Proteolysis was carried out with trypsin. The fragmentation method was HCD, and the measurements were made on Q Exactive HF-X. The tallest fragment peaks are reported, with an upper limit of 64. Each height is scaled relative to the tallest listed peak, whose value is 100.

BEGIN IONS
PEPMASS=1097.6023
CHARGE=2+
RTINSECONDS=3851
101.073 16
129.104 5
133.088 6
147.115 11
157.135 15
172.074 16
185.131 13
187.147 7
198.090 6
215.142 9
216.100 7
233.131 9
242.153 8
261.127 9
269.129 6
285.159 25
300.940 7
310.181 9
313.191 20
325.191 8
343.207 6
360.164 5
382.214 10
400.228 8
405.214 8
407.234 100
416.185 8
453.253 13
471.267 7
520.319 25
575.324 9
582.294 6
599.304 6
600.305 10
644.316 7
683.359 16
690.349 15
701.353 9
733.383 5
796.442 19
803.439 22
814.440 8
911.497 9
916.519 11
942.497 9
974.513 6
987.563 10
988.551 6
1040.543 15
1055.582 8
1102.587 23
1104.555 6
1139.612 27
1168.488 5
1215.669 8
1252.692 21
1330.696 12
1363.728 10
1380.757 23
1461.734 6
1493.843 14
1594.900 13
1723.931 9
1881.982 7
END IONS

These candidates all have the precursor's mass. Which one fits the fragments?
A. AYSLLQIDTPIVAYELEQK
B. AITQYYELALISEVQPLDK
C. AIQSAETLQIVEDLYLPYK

Choice C, AIQSAETLQIVEDLYLPYK.

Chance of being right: 99%
Ion assignments: 407.234 [y3]; 1139.612 [y9]; 520.319 [y4]; 1380.757 [y11]; 1252.692 [y10]; 313.191 [b3]; 101.073 [immonium Q]; 1040.543 [y8]; 157.135 [a2]; 1493.843 [y12]; 1594.900 [y13]; 185.131 [b2]; 453.253 [b5-H2O]; 147.115 [y1]; 600.305 [b6]; 382.214 [b4-H2O]; 1363.728 [y11-NH3]; 215.142 [internal TL]; 701.353 [b7]; 233.131 [internal PY-CO]; 1723.931 [y14]; 942.497 [b9]; 310.181 [y2]; 911.497 [y7]; 261.127 [internal PY]; 416.185 [internal QSAE]; 400.228 [b4]; 1055.582 [b10]; 814.440 [b8]; 242.153 [internal IQ]; 216.100 [internal QS]; 471.267 [b5]; 187.147 [internal TL-CO]; 198.090 [internal QS-H2O]; 582.294 [b6-H2O]; 129.104 [y1-H2O]